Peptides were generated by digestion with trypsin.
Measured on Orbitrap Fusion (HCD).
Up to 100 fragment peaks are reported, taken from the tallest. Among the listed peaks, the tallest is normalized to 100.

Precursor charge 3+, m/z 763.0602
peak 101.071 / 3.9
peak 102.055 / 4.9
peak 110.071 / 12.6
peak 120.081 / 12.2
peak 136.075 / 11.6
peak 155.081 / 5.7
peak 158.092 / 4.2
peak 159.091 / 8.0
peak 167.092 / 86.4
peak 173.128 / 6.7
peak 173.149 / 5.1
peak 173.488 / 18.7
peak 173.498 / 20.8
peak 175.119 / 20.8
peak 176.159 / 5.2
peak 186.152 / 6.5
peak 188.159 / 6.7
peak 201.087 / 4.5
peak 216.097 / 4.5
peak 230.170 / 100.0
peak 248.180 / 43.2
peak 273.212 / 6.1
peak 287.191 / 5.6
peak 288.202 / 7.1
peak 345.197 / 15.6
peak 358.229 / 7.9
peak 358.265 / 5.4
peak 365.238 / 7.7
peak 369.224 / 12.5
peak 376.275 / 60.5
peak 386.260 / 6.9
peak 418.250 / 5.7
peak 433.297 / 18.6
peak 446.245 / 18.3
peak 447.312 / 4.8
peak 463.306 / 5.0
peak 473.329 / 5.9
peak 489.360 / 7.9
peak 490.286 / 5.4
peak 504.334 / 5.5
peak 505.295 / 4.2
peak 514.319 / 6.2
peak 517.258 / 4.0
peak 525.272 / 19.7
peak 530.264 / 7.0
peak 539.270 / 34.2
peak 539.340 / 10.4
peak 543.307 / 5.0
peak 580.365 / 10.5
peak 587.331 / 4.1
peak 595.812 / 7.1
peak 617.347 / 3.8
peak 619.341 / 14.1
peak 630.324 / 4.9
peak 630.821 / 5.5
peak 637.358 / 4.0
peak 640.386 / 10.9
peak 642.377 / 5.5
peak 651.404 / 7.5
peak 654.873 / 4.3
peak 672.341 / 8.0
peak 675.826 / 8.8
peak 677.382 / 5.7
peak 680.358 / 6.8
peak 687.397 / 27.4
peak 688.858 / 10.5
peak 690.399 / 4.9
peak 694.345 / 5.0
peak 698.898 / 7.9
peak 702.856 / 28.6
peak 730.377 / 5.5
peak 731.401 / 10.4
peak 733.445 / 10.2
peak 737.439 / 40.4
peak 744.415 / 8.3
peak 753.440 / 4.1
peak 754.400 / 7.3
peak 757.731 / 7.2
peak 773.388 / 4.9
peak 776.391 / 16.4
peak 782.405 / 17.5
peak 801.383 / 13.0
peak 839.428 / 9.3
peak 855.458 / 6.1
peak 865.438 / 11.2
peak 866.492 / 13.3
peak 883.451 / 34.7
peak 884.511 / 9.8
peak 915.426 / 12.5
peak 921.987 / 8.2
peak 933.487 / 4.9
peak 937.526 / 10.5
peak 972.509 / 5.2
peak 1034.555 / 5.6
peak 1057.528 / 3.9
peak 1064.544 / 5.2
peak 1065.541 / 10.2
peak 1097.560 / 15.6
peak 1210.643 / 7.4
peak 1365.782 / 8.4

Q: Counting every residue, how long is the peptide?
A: Residue count: 16.

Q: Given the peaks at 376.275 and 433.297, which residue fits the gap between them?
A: The gap comes to 57.022. The residue that fits is glycine (G), residue mass 57.021.

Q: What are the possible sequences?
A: (+229.16)-QFNYTH(+57.02)IC(+57.02)AGASAFGK(+229.16) (confidence 90%)

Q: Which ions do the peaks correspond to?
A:
101.071  immonium Q
110.071  immonium H
120.081  immonium F
136.075  immonium Y
216.097  internal-GAS
230.170  cleaved tag
358.229  b1
358.265  y1-H2O
376.275  y1
433.297  y2
505.295  b2
530.264  b6-H2O²⁺
539.270  b6²⁺
580.365  y3
595.812  b7²⁺
619.341  b3
651.404  y4
675.826  b8²⁺
782.405  b4
855.458  a5
865.438  b5-H2O
866.492  y7
883.451  b5
937.526  y8
1097.560  y9
1210.643  y10

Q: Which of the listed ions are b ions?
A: b1, b2, b3, b4, b5, b6, b7 and b8.

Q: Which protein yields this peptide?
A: Electron transfer flavoprotein subunit alpha (ETFA, A0A8D1YEU9), residues 102 to 117; it is shared, with other genes numbering 12.

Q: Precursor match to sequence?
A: Calculated m/z: 763.0613; error: -1.5 ppm.